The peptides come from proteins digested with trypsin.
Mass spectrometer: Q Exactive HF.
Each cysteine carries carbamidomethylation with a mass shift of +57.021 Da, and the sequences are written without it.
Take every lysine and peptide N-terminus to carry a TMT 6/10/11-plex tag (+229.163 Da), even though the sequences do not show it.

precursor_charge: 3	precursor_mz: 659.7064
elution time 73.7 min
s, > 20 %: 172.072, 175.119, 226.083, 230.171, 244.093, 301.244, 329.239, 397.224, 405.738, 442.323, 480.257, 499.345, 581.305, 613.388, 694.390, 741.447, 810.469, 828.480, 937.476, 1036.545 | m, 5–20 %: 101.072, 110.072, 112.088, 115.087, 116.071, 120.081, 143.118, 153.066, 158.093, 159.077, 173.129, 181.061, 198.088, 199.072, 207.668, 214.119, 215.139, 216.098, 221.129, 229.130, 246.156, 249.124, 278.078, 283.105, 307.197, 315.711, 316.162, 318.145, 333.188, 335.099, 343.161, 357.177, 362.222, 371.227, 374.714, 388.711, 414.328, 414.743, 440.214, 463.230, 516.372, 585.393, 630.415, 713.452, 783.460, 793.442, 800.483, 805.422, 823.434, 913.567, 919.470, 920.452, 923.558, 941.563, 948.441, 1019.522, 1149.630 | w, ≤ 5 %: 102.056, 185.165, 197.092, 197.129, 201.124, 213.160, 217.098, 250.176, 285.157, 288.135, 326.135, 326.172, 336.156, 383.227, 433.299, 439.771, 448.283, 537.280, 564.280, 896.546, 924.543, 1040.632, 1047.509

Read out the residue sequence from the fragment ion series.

A neutral mass of 1976.097 Da follows from the precursor at m/z 659.7064 with charge 3+.

y ions read from the C-terminal end; the starting point is water plus a proton (19.018):
y1 175.119: +156.101 = R
y2 246.156: +71.037 = A
y3 333.188: +87.032 = S
y4 480.257: +147.069 = F
y5 581.305: +101.048 = T
y6 694.390: +113.085 = L/I
y7 823.434: +129.044 = E
y8 937.476: +114.042 = N
y9 1036.545: +99.069 = V
y10 1149.630: +113.085 = L/I
Beyond the last y ion, up to the whole peptide (MH+): 827.47 = a gap (residues unknown)

b series, read from the N-terminus, starting from a proton (1.007):
b1 329.239: +328.232 = V with the terminal +229.16
b2 442.323: +113.084 = L/I
b3 499.345: +57.022 = G
b4 613.388: +114.043 = N
b5 741.447: +128.059 = Q
b6 828.480: +87.033 = S
b7 941.563: +113.083 = L/I
b8 1040.632: +99.069 = V

Answer: the peptide is VIGNQSLVNELTFSAR, with calculated mass 1976.089 Da. The steps do not tell L from I, so the letters chosen there are not shown by the ladders.

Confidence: near certain, 99%
Interpreted peaks: 175.119 -> y(1) +R, 246.156 -> y(2) +A, 333.188 -> y(3) +S, 480.257 -> y(4) +F, 581.305 -> y(5) +T, 694.390 -> y(6) +L, 823.434 -> y(7) +E, 937.476 -> y(8) +N, 1036.545 -> y(9) +V, 1149.630 -> y(10) +L, 329.239 -> b(1) +V, 442.323 -> b(2) +I, 499.345 -> b(3) +G, 613.388 -> b(4) +N, 741.447 -> b(5) +Q, 828.480 -> b(6) +S, 941.563 -> b(7) +L, 1040.632 -> b(8) +V, 158.093 -> y(1)-NH3, 229.130 -> y(2)-NH3, 316.162 -> y(3)-NH3, 463.230 -> y(4)-NH3, 564.280 -> y(5)-NH3, 805.422 -> y(7)-H2O, 919.470 -> y(8)-H2O, 920.452 -> y(8)-NH3, 1019.522 -> y(9)-NH3, 810.469 -> b(6)-H2O, 923.558 -> b(7)-H2O, 924.543 -> b(7)-NH3, 301.244 -> a(1), 414.328 -> a(2), 585.393 -> a(4), 713.452 -> a(5), 800.483 -> a(6), 913.567 -> a(7), 159.077 -> int. SA, 172.072 -> int. GN, 173.129 -> int. SL-CO, 185.165 -> int. LV-CO, 197.129 -> int. LT-H2O, 198.088 -> int. QS-H2O, 201.124 -> int. SL, 213.160 -> int. LV, 214.119 -> int. VN, 215.139 -> int. LT, 216.098 -> int. QS, 221.129 -> int. TF-CO, 226.083 -> int. NE-H2O, 244.093 -> int. NE, 249.124 -> int. TF, 285.157 -> int. IGN, 318.145 -> int. TFS-H2O, 336.156 -> int. TFS, 343.161 -> int. VNE, 357.177 -> int. NEL, 101.072 -> imm. Q, 102.056 -> imm. E, 112.088 -> imm. R-NH3, 120.081 -> imm. F, 230.171 -> whole tag